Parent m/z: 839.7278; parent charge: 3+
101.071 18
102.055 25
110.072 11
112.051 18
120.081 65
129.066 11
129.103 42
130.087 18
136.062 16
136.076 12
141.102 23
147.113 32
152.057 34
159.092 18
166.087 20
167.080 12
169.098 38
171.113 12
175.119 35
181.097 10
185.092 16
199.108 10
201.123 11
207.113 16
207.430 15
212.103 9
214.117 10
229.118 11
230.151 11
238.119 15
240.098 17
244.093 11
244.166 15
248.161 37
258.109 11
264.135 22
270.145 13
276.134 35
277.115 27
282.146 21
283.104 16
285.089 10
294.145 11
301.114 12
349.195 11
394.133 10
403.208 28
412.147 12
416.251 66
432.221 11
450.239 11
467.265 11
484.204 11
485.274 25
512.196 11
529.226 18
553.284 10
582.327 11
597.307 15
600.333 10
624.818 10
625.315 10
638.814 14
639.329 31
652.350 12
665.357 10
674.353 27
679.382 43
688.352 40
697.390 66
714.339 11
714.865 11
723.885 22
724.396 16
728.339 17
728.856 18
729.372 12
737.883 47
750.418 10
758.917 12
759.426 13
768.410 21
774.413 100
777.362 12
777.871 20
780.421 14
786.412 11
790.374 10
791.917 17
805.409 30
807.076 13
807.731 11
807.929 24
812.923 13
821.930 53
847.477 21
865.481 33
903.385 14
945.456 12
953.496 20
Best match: AGSRERPS(+79.97)PPAGMVVPAPPS(+79.97)PATK (50%); else AGS(+79.97)RERPSPPAGMVVPAPPS(+79.97)PATK (35%)
The site of the modification is ambiguous.
Organism: Neurospora crassa
Observed mass: 2516.162 Da
Annotation, taking the likeliest candidate: 101.071 a2, 102.055 E immonium, 129.066 b2, 129.103 y1-H2O, 130.087 y1-NH3, 147.113 y1, 230.151 y2-H2O, 248.161 y2, 270.145 int PAT, 416.251 y4, 485.274 y5-H3PO4, 553.284 int PPAGMV, 582.327 y6-H3PO4, 638.814 b13-H3PO4^2, 639.329 b6-H2O, 679.382 y7-H3PO4, 688.352 b14-H3PO4^2, 728.339 b14-H2O^2, 737.883 b15-H3PO4^2, 750.418 y8-H3PO4, 777.362 y7, 777.871 b15-H2O^2, 786.412 b16-H3PO4^2, 807.076 parent-H3PO4^3, 821.930 b17-H3PO4^2, 847.477 y9-H3PO4, 903.385 b8-H2O

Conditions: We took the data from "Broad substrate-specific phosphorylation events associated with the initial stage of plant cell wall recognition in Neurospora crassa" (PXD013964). Source species: Neurospora crassa. Digested with trypsin. Spectra from Q Exactive.